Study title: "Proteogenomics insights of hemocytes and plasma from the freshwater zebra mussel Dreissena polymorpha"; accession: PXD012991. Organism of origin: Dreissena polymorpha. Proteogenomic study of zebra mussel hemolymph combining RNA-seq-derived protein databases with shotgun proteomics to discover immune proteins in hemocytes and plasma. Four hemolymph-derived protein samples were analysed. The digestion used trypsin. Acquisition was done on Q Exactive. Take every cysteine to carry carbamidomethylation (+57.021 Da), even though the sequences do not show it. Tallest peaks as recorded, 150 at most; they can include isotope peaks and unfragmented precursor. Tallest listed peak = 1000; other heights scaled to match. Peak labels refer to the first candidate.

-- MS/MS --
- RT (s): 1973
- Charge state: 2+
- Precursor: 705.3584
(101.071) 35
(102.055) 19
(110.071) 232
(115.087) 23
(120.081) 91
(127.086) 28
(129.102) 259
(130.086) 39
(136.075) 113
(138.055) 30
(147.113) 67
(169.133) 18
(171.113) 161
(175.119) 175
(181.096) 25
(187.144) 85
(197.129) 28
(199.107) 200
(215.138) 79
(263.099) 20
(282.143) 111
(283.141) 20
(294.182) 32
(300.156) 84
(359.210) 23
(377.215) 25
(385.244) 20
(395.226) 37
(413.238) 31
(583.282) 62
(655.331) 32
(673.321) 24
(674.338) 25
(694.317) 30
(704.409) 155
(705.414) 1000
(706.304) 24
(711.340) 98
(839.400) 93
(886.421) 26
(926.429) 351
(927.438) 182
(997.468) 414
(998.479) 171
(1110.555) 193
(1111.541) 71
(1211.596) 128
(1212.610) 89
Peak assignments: 997.468 [y9+] | 926.429 [y8+] | 199.107 [b2+] | 1110.555 [y10+] | 927.438 [y8+ isotope] | 175.119 [y1+] | 998.479 [y9+ isotope] | 171.113 [a2+] | 1211.596 [y11+] | 136.075 [immonium Y] | 282.143 [b3-H2O+] | 711.340 [y6+] | 839.400 [y7+] | 187.144 [int(TL-CO)] | 300.156 [b3+] | 215.138 [int(TL)] | 583.282 [y5+] | 395.226 [b4-H2O+] | 101.071 [immonium Q] | 413.238 [b4+] | 694.317 [y6-NH3+] | 197.129 [int(TL-H2O)] | 181.096 [b2-H2O+] | 385.244 [a4+]
Call: TPTLASQQSAYSR
Reliability: 0.99
Chemical formula: C59H96N18O22
Calculated mass: 1408.6947 Da
Precursor error: +5.4 ppm
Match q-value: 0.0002
Protein's organism: Dreissena polymorpha
Measured neutral mass: 1408.702 Da
Residues the ladder does not order: T1-P2, S9-S12